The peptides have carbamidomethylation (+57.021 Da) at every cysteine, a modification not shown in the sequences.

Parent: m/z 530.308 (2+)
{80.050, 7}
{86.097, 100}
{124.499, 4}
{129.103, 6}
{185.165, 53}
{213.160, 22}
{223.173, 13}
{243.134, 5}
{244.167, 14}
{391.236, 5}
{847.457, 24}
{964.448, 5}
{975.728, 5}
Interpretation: IVIEVDFPK 0.90
Mods: none
Chemical formula: C51H82N10O14
Calculated monoisotopic mass: 1058.6012 Da
Bond coverage: 3 of 8
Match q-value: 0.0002
Protein's organism: Nitrososphaera viennensis
Peak labels: y2 = 244.167 | y3 = 391.236 | y7 = 847.457 | b2 = 213.160 | y1-H2O = 129.103 | a2 = 185.165 | int IE = 243.134 | imm. L/I = 86.097

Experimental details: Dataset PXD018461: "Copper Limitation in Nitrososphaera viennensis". The sample analysed here came from Nitrososphaera viennensis EN76. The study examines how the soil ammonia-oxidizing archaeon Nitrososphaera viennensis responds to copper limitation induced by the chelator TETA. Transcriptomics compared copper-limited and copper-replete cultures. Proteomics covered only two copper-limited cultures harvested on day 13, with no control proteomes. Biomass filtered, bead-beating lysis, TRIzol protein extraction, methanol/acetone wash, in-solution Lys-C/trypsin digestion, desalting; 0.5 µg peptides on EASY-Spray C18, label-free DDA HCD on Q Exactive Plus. Recorded for this sample: strain: EN76; material: cells; treatment: copper limitation (TETA chelator); time: 13 days; extract: TRIzol protein extract. Proteins were cut into peptides with trypsin. Note that the instrument was Q Exactive Plus. These are deconvoluted peaks, so an ion of higher charge, the precursor included, can appear at its 1+ m/z.